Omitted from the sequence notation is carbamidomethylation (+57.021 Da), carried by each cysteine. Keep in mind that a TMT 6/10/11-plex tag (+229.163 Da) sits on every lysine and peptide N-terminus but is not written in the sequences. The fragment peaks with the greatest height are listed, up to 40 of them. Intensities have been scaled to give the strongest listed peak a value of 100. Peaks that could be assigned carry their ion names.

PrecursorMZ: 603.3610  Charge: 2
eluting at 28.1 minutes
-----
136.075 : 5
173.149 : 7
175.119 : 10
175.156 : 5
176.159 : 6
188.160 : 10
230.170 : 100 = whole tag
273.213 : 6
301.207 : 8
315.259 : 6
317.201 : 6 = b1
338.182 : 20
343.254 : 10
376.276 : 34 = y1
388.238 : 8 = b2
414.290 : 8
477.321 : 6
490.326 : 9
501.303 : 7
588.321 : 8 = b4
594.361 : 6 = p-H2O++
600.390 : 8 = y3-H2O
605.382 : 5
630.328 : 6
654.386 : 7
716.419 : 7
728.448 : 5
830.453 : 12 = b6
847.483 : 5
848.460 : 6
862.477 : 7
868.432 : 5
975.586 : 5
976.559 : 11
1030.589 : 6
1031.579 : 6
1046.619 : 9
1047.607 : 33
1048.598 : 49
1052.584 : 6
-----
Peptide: SAAELEK 0.95
Elemental formula: C47[13C]8H94N10[15N]2O17; Mass error: +0.5 ppm; Share of listed intensity explained: 38%; Protein: M-phase phosphoprotein 8 (MPHOSPH8, Q99549); Protein positions: 371-377; Neutral mass: 1204.707 Da

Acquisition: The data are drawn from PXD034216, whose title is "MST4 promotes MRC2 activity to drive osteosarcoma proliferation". Derived from Homo sapiens. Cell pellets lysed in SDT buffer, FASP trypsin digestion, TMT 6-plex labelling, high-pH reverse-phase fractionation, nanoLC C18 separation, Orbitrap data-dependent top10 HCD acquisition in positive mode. Sample details: strain: SaOS-2; material: osteosarcoma cells; tmt mix: MST4 overexpression and empty vector control, three replicates each. Enzymatic digestion was performed using trypsin. The peptide ions were fragmented by HCD; the mass spectrometer was Orbitrap Fusion.